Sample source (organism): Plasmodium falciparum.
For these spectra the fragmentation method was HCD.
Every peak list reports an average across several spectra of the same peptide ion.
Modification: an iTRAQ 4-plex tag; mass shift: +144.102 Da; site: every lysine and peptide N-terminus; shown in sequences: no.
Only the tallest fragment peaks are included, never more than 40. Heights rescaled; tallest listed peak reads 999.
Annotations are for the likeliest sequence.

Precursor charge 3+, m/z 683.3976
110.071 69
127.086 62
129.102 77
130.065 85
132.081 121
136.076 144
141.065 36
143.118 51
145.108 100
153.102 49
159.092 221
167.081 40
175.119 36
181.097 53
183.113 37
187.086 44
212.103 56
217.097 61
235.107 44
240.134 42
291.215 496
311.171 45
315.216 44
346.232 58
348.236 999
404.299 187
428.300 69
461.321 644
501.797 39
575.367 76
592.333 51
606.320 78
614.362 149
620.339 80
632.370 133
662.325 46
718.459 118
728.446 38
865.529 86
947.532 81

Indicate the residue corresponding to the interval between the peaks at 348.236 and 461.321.
The spacing comes out at 113.085. That corresponds to leucine or isoleucine (L/I), residue mass 113.084.

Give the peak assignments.
ion	m/z
imm H	110.071
tag ion	145.108
y1	291.215
b2	315.216
y2	348.236
b3	428.300
y3	461.321
y8²⁺	501.797
b4	575.367
b10²⁺	592.333
y6	718.459
y7	865.529
b8	947.532

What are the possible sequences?
GLLFLSGDVHFGSIIGK
How sure: firm, 99%
Other contenders: -

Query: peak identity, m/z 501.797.
That's y8²⁺ at m/z 501.797, in other words the last 8 residues (HFGSIIGK), charge 2+.

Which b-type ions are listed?
b2, b3, b4, b8 and b10.